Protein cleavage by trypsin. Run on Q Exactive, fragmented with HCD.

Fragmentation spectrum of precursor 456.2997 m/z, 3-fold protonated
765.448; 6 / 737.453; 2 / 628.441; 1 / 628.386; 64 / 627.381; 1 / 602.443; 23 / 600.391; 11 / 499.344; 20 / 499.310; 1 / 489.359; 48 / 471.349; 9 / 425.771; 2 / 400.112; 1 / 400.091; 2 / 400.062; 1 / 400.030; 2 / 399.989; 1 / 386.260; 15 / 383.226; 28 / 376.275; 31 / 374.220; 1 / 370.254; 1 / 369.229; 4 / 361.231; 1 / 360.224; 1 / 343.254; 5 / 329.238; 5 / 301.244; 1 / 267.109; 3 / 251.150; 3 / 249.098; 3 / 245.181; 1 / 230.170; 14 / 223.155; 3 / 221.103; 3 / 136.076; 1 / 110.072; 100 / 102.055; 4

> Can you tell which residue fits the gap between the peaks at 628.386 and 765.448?
A gap of 137.062 fits histidine (H), residue mass 137.059.

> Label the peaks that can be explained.
imm E at 102.055, imm H at 110.072, int HL-CO at 223.155, tag ion at 230.170, y2++ at 245.181, int EH-H2O at 249.098, int HL at 251.150, int EH at 267.109, a1+ at 301.244, b1+ at 329.238, y4++ at 370.254, b5-H2O++ at 374.220, y1+ at 376.275, b5++ at 383.226, b2+ at 386.260, y5-H2O++ at 425.771, a3+ at 471.349, y2+ at 489.359, b3+ at 499.344, a4+ at 600.391, y3+ at 602.443, b4+ at 628.386, a5+ at 737.453, b5+ at 765.448

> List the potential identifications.
  [+229.1629]-VGIEHLLK[+229.1629], secure

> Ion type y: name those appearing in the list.
y1, y2, y3 and y4.

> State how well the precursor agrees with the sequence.
The mass error is +1.7 ppm, as the calculated m/z is 456.2989.

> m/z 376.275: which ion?
The signal at m/z 376.275 is annotated y1+: the last residue (K), charge 1+.

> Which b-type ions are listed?
b1, b2, b3, b4 and b5.